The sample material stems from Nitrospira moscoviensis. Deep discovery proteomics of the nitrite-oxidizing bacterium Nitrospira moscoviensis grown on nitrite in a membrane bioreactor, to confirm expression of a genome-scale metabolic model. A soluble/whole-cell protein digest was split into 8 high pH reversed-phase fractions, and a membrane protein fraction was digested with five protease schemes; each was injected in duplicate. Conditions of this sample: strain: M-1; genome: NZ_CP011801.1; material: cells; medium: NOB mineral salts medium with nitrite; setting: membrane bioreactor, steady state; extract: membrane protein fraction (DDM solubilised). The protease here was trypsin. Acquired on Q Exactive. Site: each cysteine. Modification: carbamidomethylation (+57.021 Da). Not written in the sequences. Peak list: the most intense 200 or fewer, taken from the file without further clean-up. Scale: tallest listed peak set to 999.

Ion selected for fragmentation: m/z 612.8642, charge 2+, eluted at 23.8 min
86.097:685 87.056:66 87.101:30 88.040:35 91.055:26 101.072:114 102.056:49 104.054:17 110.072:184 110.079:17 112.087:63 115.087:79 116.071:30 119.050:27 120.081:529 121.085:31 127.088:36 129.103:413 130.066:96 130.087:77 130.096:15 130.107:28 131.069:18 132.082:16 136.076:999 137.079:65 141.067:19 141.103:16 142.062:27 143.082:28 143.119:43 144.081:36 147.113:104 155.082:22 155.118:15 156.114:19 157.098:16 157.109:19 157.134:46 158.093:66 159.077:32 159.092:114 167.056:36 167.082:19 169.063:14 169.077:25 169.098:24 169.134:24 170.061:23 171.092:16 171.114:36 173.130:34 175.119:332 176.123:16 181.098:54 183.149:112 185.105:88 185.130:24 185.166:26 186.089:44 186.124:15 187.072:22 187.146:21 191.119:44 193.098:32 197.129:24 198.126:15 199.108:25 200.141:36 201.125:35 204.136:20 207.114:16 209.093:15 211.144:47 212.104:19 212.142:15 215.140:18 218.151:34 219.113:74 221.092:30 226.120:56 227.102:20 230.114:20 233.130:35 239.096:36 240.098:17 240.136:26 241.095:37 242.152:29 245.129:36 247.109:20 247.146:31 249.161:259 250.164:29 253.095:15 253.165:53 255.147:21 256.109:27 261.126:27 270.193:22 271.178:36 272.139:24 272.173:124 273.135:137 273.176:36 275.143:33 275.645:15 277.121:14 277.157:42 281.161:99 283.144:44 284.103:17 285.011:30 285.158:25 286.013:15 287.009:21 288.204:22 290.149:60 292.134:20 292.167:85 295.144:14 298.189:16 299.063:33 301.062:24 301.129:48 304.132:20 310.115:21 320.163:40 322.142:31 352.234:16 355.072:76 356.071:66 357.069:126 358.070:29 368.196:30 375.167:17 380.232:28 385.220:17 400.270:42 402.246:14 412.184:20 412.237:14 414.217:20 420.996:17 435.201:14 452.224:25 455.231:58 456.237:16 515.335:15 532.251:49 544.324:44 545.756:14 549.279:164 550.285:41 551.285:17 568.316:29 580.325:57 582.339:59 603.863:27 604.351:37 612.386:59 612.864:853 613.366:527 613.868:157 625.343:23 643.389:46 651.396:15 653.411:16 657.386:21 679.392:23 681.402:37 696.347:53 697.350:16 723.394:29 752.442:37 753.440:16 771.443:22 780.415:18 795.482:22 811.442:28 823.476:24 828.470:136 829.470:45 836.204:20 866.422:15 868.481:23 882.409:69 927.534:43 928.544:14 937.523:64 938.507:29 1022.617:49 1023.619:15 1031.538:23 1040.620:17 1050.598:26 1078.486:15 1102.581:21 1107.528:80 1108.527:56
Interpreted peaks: p^2 = 612.864 | L/I immonium = 86.097 | p^2 isotope = 613.366 | y1 = 175.119 | p^2 2nd isotope = 613.868 | y8 = 828.470 | Q immonium = 101.072 | b2-NH3 = 281.161 | b1 = 185.105 | N immonium = 87.056 | y1-NH3 = 158.093 | b9 = 937.523 | R-NH3 immonium = 112.087 | b5 = 582.339 | a10 = 1022.617 | y6 = 643.389 | y8 isotope = 829.470 | y5 = 544.324 | y9 = 927.534 | b6 = 681.402 | b7 = 752.442 | p-NH3^2 = 604.351 | y2-NH3 = 271.178 | L/I immonium isotope = 87.101 | internal VAA = 242.152 | b3-NH3 = 380.232 | y8-NH3 = 811.442 | p-H2O^2 = 603.863 | b10 = 1050.598 | internal VGQ = 285.158 | b8 = 823.476 | a2 = 270.193 | y2 = 288.204 | y7 = 771.443 | a8 = 795.482 | a1 = 157.109 | y3-NH3 = 385.220 | y10 = 1040.620 | a6 = 653.411 | y1 isotope = 176.123 | b2 = 298.189 | b7 isotope = 753.440 | a10 isotope = 1023.619 | y9 isotope = 928.544 | b8^2 = 412.237 | y3 = 402.246
First choice: (fo)-RLVGQVAANLR
Probability: 85%
Competing matches: none in contention
PTMs: formylation on the N-terminus | Chemical formula: C52H93N19O15 | Theoretical neutral mass: 1223.7099 Da | Mass error: +3.3 ppm | Share of listed intensity explained: 35% | Backbone bonds with an ion: 10 of 10 | From protein: Large ribosomal subunit protein uL6 (rplF, A0A0K2G9V7) | Position in protein: 139-149 | Neutral mass: 1223.714 Da | Order not fixed by the main ion series: none